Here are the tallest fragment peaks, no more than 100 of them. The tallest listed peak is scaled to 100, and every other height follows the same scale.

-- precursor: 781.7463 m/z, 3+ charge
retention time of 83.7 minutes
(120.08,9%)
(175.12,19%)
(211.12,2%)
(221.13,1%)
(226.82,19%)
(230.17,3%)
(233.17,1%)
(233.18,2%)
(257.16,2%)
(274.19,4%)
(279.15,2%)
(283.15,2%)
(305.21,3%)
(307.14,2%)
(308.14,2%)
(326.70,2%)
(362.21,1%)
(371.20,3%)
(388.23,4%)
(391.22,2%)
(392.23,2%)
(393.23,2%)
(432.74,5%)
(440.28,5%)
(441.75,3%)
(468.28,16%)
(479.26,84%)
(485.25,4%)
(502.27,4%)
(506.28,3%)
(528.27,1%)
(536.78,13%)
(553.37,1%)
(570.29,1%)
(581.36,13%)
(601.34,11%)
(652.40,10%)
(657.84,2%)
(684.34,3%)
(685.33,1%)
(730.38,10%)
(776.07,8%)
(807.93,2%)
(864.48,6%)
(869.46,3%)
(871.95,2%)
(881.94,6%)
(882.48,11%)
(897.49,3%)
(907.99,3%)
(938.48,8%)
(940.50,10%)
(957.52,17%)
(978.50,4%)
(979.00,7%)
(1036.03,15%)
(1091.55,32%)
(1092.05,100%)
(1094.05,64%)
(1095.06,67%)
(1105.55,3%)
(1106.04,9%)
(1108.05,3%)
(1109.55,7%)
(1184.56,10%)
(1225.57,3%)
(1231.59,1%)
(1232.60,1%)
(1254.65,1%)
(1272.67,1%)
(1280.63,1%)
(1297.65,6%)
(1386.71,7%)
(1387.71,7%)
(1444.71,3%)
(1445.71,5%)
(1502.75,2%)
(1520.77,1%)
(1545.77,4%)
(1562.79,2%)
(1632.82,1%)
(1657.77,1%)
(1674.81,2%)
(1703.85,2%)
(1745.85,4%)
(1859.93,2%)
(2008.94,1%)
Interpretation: [TMTpro]-YIAETFLEDAREVNNVR [very strong]
Modified residues: a TMTpro tag on the N-terminus; Molecular formula: C97[13C]7H164N26[15N]2O33; Monoisotopic mass: 2342.2191 Da; Error: -0.9 ppm; Share of listed intensity explained: 48%; Order taken from the database: L7-E8, A10-R11
Ion assignments:
  120.08 imm F
  175.12 y1
  257.16 y2-NH3
  274.19 y2
  305.21 intact tag
  362.21 int(TFL)
  371.20 y3-NH3
  388.23 y3
  440.28 a1
  468.28 b1
  479.26 y8^2
  485.25 y4-NH3
  502.27 y4
  528.27 y9-NH3^2
  536.78 y9^2
  553.37 a2
  581.36 b2
  601.34 y5
  652.40 b3
  657.84 y11^2
  730.38 y6
  776.07 prec-NH3^3
  864.48 b5-H2O
  869.46 y7-NH3
  871.95 b12^2
  881.94 y15^2
  882.48 b5
  938.48 y16^2
  940.50 y8-NH3
  957.52 y8
  978.50 b14^2
  979.00 b14^2 M+1
  1184.56 y10-NH3
  1297.65 y11-NH3
  1386.71 b9
  1387.71 b9 M+1
  1444.71 y12-NH3
  1445.71 y12-NH3 M+1
  1545.77 y13-NH3
  1562.79 y13
  1674.81 y14-NH3
  1745.85 y15-NH3

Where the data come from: Proteins were subjected to digestion with trypsin. The experiment used Orbitrap Fusion Lumos as its mass spectrometer.